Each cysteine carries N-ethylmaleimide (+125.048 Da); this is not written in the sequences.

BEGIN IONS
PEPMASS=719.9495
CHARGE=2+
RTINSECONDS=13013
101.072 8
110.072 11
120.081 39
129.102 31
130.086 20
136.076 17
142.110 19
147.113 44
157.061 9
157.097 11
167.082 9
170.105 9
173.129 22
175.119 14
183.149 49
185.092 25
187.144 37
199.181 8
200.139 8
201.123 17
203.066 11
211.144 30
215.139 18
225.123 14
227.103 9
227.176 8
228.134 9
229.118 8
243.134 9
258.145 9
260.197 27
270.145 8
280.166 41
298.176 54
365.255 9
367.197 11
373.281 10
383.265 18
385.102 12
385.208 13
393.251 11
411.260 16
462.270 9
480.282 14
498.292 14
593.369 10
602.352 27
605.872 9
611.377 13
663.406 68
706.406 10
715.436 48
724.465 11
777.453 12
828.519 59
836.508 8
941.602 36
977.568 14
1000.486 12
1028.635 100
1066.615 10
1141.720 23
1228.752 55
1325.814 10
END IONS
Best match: LPSISLLLNDILK (high)
Modified residues: none | Chemical formula: C67H119N15O19 | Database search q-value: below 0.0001 | Observed mass: 1437.884 Da | Order not shown by the fragments: N9-D10
Peaks accounted for: 129.102 = y1-H2O, 130.086 = y1-NH3, 147.113 = y1, 157.097 = int. PS-CO, 167.082 = int. PS-H2O, 173.129 = int. SI-CO, 183.149 = a2, 185.092 = int. PS, 199.181 = int. LL-CO, 200.139 = int. LN-CO, 201.123 = int. SI, 211.144 = b2, 227.176 = int. LL, 228.134 = int. LN, 229.118 = int. DI, 260.197 = y2, 280.166 = b3-H2O, 298.176 = b3, 373.281 = y3, 383.265 = a4, 385.208 = int. PSIS, 393.251 = b4-H2O, 411.260 = b4, 480.282 = b5-H2O, 498.292 = b5, 593.369 = b6-H2O, 602.352 = y5, 605.872 = y11-H2O++, 611.377 = b6, 663.406 = y12++, 715.436 = y6, 724.465 = b7, 828.519 = y7, 941.602 = y8, 1028.635 = y9, 1066.615 = b10, 1141.720 = y10, 1228.752 = y11, 1325.814 = y12

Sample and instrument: Source organism: Drosophila melanogaster. Experimental condition: strain: S2R+; material: cells; genotype: control knockdown (lacZ dsRNA). Cleaved with trypsin. Run on Q Exactive Plus, fragmented with HCD.